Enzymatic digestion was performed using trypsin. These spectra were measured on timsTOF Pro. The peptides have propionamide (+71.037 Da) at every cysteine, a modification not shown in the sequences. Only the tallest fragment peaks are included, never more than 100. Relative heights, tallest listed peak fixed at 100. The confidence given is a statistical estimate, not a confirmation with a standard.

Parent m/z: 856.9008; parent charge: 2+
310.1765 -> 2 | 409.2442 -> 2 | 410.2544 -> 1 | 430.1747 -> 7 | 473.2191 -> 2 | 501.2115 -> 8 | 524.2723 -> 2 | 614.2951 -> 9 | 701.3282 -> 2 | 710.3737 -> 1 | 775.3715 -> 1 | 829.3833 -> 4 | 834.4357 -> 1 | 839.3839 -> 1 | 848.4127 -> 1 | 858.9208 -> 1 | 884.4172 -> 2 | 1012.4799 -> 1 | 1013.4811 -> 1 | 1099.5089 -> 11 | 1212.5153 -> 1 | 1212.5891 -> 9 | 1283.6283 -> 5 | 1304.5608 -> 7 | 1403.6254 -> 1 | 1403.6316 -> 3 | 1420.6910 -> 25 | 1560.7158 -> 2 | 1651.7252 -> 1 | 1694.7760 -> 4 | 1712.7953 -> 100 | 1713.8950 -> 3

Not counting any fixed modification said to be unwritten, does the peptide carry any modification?
The answer is no.

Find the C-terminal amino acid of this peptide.
The residue is lysine (K).

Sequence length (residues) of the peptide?
The peptide is 14 residues long.

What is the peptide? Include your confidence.
YEHALSQCSVDVYK (0.99)

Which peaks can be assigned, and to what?
y2 at 310.1765 | y3 at 409.2442 | b3 at 430.1747 | b4 at 501.2115 | y4 at 524.2723 | b5 at 614.2951 | b6 at 701.3282 | y6 at 710.3737 | y13++ at 775.3715 | b7 at 829.3833 | y7 at 884.4172 | y8 at 1012.4799 | y9 at 1099.5089 | y10 at 1212.5891 | y11 at 1283.6283 | b11 at 1304.5608 | b12 at 1403.6254 | y12 at 1420.6910 | precursor at 1712.7953

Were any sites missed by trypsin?
Zero missed sites.

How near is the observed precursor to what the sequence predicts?
Against the calculated m/z of 856.9011, the error is -0.3 ppm.